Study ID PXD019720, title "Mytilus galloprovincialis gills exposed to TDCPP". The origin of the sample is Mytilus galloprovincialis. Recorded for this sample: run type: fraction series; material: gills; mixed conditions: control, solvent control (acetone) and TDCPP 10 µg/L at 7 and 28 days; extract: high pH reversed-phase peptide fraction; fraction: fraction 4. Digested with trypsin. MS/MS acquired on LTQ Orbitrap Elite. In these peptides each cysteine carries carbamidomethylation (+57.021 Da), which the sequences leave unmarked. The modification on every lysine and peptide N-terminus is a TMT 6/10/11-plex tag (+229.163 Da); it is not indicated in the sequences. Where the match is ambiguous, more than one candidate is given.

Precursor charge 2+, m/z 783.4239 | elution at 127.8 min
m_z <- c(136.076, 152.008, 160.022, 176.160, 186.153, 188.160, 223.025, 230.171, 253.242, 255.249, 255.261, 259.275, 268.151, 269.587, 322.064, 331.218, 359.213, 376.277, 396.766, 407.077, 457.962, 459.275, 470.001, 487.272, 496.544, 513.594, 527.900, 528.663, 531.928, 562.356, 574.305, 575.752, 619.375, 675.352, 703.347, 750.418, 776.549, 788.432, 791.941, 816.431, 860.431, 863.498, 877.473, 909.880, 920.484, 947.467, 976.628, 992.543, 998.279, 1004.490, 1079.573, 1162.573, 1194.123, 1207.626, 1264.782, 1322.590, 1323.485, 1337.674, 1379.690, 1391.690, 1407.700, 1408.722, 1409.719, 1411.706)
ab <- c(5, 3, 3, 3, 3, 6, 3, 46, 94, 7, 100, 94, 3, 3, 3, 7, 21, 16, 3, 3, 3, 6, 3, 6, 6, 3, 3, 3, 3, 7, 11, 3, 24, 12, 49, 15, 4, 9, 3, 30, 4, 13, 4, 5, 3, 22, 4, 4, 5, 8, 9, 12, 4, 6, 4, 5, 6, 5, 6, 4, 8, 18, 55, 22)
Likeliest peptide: EQSELMGWK [high, 99%]
Mods: only the fixed ones
Chemical formula: C64[13C]8H114N14[15N]2O20S
Error: +0.5 ppm
Matched intensity: 37%
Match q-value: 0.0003
Observed mass: 1564.833 Da
Residues the ladder does not order: none
What each peak is: 376.277 = y1, 562.356 = y2, 619.375 = y3, 750.418 = y4, 863.498 = y5, 992.543 = y6, 1079.573 = y7, 1207.626 = y8, 359.213 = b1, 487.272 = b2, 574.305 = b3, 703.347 = b4, 816.431 = b5, 947.467 = b6, 1004.490 = b7, 331.218 = a1, 459.275 = a2, 675.352 = a4, 788.432 = a5, 230.171 = intact tag